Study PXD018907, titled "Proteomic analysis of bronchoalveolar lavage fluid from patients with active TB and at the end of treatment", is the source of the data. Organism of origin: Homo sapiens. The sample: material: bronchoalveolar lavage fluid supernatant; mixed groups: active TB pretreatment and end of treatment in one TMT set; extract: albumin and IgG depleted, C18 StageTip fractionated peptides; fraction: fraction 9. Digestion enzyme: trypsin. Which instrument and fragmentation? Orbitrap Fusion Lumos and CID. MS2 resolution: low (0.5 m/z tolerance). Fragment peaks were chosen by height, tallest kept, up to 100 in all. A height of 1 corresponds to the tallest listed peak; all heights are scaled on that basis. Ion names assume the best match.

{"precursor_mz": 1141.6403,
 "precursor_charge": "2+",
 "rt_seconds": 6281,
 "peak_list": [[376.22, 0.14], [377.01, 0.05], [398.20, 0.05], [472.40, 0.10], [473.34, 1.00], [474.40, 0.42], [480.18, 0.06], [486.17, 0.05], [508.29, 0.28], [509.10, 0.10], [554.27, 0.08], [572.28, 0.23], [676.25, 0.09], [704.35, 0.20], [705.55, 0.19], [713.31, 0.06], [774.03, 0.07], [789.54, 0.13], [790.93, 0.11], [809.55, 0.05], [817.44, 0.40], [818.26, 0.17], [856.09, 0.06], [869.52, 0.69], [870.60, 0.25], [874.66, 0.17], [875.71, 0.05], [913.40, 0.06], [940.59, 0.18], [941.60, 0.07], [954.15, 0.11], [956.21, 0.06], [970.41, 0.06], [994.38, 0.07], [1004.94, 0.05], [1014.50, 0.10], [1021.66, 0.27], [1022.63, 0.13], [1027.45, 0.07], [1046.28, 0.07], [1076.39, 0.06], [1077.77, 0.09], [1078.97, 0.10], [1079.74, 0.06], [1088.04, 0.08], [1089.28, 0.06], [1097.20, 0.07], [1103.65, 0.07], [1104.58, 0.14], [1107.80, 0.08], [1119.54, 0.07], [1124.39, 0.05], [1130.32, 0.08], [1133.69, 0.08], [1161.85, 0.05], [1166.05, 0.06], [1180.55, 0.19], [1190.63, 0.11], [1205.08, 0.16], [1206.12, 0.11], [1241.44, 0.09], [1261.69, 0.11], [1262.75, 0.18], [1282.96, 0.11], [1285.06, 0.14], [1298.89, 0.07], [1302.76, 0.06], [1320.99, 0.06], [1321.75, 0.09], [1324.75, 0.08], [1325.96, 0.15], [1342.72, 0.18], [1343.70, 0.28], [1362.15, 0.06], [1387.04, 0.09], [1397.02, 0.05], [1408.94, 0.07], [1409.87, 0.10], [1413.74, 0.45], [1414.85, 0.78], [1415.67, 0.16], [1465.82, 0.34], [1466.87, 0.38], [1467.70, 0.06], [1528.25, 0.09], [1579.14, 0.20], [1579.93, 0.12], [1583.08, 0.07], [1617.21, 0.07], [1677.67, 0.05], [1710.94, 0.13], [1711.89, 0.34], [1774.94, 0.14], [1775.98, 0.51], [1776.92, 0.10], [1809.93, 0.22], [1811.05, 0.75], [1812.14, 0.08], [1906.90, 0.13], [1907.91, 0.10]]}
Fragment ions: 376.22 [y1], 473.34 [y2], 572.28 [y3], 869.52 [y6], 940.59 [y7], 1103.65 [y8], 1261.69 [y10], 1465.82 [y12], 1774.94 [y15], 508.29 [b2], 704.35 [b4], 817.44 [b5], 874.66 [b6], 1021.66 [b7], 1342.72 [b10], 1413.74 [b11], 1710.94 [b14], 1809.93 [b15], 1906.90 [b16], 1324.75 [b10-H2O], 480.18 [a2], 789.54 [a5], 474.40 [y2 M+1], 509.10 [b2 M+1], 818.26 [b5 M+1], 870.60 [y6 M+1], 875.71 [b6 M+1], 941.60 [y7 M+1], 1022.63 [b7 M+1], 1466.87 [y12 M+1], 1907.91 [b16 M+1]
Potential peptides:
1) (+229.16)-FMPVLGFGTYAPAEVPK(+229.16) (0.99)
Mods: a TMT 6/10/11-plex tag on the N-terminus and a TMT 6/10/11-plex tag on K17
Chemical formula: C104[13C]8H170N20[15N]2O26S
Precursor error: +3.2 ppm
Share of listed intensity explained: 47%
Cleavages seen: 11 of 16
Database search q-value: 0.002
Cleavage: one end was not made by the enzyme
Residues the ladder does not order: F1-M2, P3-V4, G8-T9, P12-E14